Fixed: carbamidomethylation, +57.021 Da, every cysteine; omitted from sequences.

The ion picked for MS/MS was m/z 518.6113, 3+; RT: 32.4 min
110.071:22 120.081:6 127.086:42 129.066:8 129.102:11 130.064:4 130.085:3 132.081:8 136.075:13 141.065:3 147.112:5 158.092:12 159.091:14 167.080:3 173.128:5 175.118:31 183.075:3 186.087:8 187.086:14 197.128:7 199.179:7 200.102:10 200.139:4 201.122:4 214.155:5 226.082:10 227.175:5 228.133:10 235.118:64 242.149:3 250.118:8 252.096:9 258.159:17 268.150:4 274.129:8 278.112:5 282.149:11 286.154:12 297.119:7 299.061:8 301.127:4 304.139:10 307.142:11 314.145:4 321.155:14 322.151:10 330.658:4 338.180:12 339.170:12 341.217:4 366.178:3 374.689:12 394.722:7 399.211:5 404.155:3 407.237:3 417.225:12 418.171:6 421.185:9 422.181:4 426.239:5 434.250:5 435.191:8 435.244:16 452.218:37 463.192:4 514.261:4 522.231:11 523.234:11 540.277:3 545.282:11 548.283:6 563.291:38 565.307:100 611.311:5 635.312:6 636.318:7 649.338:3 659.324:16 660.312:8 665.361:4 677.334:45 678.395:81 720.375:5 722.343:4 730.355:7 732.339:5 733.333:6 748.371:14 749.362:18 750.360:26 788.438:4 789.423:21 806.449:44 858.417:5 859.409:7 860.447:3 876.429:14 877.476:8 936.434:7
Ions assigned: 175.118: y1, 338.180: y2, 565.307: y4, 678.395: y5, 806.449: y6, 235.118: b2, 322.151: b3, 563.291: b5, 282.149: b5²⁺, 677.334: b6, 339.170: b6²⁺, 748.371: b7, 374.689: b7²⁺, 876.429: b8, 158.092: y1-NH3, 321.155: y2-NH3, 548.283: y4-NH3, 789.423: y6-NH3, 304.139: b3-H2O, 417.225: b4-H2O, 545.282: b5-H2O, 659.324: b6-H2O, 660.312: b6-NH3, 330.658: b6-NH3²⁺, 730.355: b7-H2O, 366.178: b7-NH3²⁺, 858.417: b8-H2O, 859.409: b8-NH3, 649.338: a6, 720.375: a7, 173.128: internal-SL-CO, 186.087: internal-NA, 199.179: internal-II-CO, 200.102: internal-AQ, 200.139: internal-IN-CO, 201.122: internal-SL, 214.155: internal-LQ-CO, 227.175: internal-II, 228.133: internal-IN, 242.149: internal-LQ, 250.118: internal-NY-CO, 278.112: internal-NY, 314.145: internal-QNA, 341.217: internal-IIN, 540.277: internal-PSLQN, 611.311: internal-PSLQNA, 110.071: imm. H, 136.075: imm. Y
Call: HPSLQNAQIINYR
How sure: 99%
Calculated mass: 1552.8110 Da; Mass error: +0.7 ppm; Share of listed intensity explained: 62%; From protein: Clathrin heavy chain linker core motif domain-containing protein (PTTT1_LOCUS16091, A0A8J9S407); Stretches of unproven order: H1-P2, L4-Q5, I10-N11
Probable co-eluting peptide: VWNLTNCK, charge 2, m/z 517.76; its peaks: 147.112: y1, 286.154: b2, 307.142: y2, 421.185: y3, 522.231: y4, 635.312: y5, 749.362: y6

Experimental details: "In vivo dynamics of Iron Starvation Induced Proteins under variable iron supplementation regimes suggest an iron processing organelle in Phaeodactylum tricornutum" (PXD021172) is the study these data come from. Taxonomy: Phaeodactylum tricornutum. Experimental condition: material: cells. Digested with trypsin. Instrument = Q Exactive Plus.